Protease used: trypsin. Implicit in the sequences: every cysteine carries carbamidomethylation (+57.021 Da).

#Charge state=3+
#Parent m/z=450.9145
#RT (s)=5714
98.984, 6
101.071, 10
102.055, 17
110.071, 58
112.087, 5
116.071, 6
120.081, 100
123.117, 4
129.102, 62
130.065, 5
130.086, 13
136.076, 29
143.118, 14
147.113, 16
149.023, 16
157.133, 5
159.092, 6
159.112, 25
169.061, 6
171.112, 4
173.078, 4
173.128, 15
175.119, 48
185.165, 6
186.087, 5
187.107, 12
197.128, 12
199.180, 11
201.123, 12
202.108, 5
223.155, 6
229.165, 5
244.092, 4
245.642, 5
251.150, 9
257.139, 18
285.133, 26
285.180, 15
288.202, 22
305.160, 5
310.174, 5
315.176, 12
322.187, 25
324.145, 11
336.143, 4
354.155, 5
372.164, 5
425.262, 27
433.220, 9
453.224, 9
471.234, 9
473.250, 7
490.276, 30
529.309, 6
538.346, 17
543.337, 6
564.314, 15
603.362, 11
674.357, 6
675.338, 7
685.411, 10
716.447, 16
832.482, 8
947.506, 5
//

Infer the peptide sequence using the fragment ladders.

The precursor has m/z 450.9145 and charge 3+, which gives a neutral mass of 1349.722 Da.

y series read C-terminus first; origin at water plus a proton (19.018):
y1 175.119: +156.101 = R
y2 288.202: +113.083 = L/I
y3 425.262: +137.060 = H
y4 538.346: +113.084 = L/I
y5 685.411: +147.065 = F
y6 832.482: +147.071 = F
y7 947.506: +115.024 = D
Going from the last y ion to the whole peptide (MH+): 403.22 = an unread stretch

From these steps alone: [403.22 Da]DFFLHLR. I and L are not distinguished.

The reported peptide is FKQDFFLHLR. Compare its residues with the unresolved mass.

403.22 Da is FKQ, whose residues add up to 403.222.
Total: 1349.724 Da calculated, 1349.722 Da from the precursor.

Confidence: confident, 99%
Annotation: immonium Q 101.071; immonium H 110.071; immonium R-NH3 112.087; immonium F 120.081; y1 175.119; y2 288.202; y3 425.262; y4 538.346; y5 685.411; y6 832.482; y7 947.506